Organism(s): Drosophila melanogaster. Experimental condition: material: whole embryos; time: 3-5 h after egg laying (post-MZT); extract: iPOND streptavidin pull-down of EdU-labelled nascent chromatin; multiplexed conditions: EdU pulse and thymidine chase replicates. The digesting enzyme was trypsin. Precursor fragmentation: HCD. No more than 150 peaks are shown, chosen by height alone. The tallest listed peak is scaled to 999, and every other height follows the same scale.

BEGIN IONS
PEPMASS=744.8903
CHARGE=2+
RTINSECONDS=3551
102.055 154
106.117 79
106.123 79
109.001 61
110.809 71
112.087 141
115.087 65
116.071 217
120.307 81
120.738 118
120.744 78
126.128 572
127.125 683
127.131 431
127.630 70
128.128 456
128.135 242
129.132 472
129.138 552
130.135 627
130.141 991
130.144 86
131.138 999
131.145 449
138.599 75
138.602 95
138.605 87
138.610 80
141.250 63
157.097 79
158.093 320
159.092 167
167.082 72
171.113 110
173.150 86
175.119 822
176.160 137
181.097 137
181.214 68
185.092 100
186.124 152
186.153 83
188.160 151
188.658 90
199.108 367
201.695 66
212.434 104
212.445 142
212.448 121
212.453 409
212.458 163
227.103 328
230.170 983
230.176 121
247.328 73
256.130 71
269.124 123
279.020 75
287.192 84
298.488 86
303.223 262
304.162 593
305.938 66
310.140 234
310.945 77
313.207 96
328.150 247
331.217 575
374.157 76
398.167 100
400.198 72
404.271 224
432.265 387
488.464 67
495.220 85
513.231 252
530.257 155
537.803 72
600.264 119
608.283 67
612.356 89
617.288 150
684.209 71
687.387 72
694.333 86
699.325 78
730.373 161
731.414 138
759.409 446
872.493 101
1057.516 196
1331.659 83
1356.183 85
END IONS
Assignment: (tmt)-TTPTELSPEER
Confidence: 0.99
Formula: C60[13C]4H106N15[15N]O24; Calculated monoisotopic mass: 1487.7670 Da; Mass error: -0.7 ppm; Explained intensity: 68%; Bonds covered: 7 of 10; From protein: Caper, isoform A (Caper, Q9VM49); Location: 224-234; Measured neutral mass: 1487.766 Da
Peak assignments: Imm-E 102.055, Imm-R-NH3 112.087, reporter 126.128, reporter 127.125, reporter 127.131, reporter 128.128, reporter 128.135, reporter 129.132, reporter 129.138, reporter 130.135, reporter 130.141, reporter 130.144, reporter 131.138, reporter 131.145, y1-NH3 158.093, y1 175.119, cleaved tag 230.170, a1 303.223, y2 304.162, int. PTE-H2O 310.140, int. PTE 328.150, b1 331.217, a2 404.271, b2 432.265, y4-NH3 513.231, y4 530.257, y5-NH3 600.264, b4-H2O 612.356, y5 617.288, y6 730.373, a5 731.414, b5 759.409, b6 872.493, y9 1057.516